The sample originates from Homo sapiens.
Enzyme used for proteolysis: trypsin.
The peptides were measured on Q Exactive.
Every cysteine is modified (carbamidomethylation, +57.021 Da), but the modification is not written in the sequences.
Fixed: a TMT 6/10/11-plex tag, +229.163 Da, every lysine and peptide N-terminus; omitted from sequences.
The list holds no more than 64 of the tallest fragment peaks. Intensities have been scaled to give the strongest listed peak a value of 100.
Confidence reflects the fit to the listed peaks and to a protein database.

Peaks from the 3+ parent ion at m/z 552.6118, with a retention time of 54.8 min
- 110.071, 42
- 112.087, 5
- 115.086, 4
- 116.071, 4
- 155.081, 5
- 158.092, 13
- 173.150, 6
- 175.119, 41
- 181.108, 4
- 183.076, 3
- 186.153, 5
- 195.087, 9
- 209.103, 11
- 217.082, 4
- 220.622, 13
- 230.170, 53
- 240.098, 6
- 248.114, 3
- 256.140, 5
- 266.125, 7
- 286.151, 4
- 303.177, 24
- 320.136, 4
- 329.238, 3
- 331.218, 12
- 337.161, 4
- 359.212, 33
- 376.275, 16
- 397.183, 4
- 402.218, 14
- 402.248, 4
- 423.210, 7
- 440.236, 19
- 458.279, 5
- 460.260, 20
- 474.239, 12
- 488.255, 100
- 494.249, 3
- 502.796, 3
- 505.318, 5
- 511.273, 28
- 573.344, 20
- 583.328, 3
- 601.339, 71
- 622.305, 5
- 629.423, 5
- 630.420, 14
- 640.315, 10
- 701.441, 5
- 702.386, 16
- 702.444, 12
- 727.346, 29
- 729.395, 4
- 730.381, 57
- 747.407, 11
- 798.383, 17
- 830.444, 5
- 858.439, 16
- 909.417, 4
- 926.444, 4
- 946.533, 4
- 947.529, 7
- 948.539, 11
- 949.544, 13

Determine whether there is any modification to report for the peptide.
Yes, it bears deamidation on Q8.

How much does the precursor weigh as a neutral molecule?
It comes to 1654.814 Da, via (m/z − 1.00728) × 3.

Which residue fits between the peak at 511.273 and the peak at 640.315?
The observed gap, 129.042, agrees with the residue mass of glutamine (Q) with deamidation, 129.043.

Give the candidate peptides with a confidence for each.
EELEQASQ[Deamidated]AHGAR
Probability correct: 99%

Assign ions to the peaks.
* 110.071 = Imm-H
* 112.087 = Imm-R-NH3
* 158.092 = y1-NH3
* 175.119 = y1
* 181.108 = internal AH-CO
* 195.087 = internal HG
* 209.103 = internal AH
* 217.082 = internal SQ[Deamidated]
* 220.622 = y4++
* 230.170 = tag ion
* 256.140 = y5++
* 266.125 = internal AHG
* 286.151 = y3-NH3
* 303.177 = y3
* 331.218 = a1
* 337.161 = internal AHGA
* 359.212 = b1
* 423.210 = y4-NH3
* 440.236 = y4
* 460.260 = a2
* 488.255 = b2
* 494.249 = y5-NH3
* 511.273 = y5
* 573.344 = a3
* 583.328 = b3-H2O
* 601.339 = b3
* 640.315 = y6
* 702.386 = a4
* 727.346 = y7
* 730.381 = b4
* 798.383 = y8
* 830.444 = a5
* 858.439 = b5
* 909.417 = y9-NH3
* 926.444 = y9

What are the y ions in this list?
y1, y3, y4, y5, y6, y7, y8 and y9.

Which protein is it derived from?
Nuclear mitotic apparatus protein 1 (NUMA1, Q14980), residues 483 to 495.

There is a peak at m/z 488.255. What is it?
You are looking at b2 at m/z 488.255, which corresponds to the first 2 residues (EE), charge 1+.

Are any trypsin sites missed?
Missed cleavages: none.